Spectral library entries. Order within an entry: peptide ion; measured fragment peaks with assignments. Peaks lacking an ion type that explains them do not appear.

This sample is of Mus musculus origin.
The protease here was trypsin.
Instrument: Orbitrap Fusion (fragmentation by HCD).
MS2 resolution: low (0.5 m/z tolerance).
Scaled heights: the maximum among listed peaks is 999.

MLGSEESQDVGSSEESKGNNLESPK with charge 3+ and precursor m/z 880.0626
130.12,95[y1-NH3] 217.09,658[a2] 226.12,85[y2-H2O] 244.12,89[y2] 245.18,243[b2]
302.15,87[b3] 331.19,113[y3] 371.12,70[b4-H2O] 490.24,75[a5] 716.39,127[b7-H2O]
889.14,216[y17++] 944.22,130[y18-H2O++] 953.31,166[y18++] 996.70,632[y19++] 1061.23,421[y20++]
1197.77,999[y23++] 1254.33,85[y24++] 1418.71,34[y13] 1562.77,45[y15] 1643.73,23[y16-H2O]
1652.60,11[b16] 1661.66,14[y16]
Chance of being right: 99%

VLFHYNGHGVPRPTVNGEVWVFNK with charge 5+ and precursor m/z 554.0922
129.20,404[y1-H2O] 159.17,999[imm(W)] 185.28,328[a2] 213.26,199[b2] 243.16,777[y2-H2O]
261.23,447[y2] 360.32,180[b3] 387.76,203[b6++] 408.25,615[y3] 469.34,427[a4]
507.36,547[y4] 616.36,605[b17+++] 659.34,908[b18+++] 693.35,451[y5] 774.47,477[b6]
822.05,347[y14++] 900.15,114[y16++] 923.68,316[b17++] 988.15,835[b18++] 1007.54,54[b9-H2O]
1008.60,36[b9-H2O isotope] 1037.67,163[b19++] 1124.55,56[b10] 1125.52,27[b10 isotope]
Chance of being right: 99%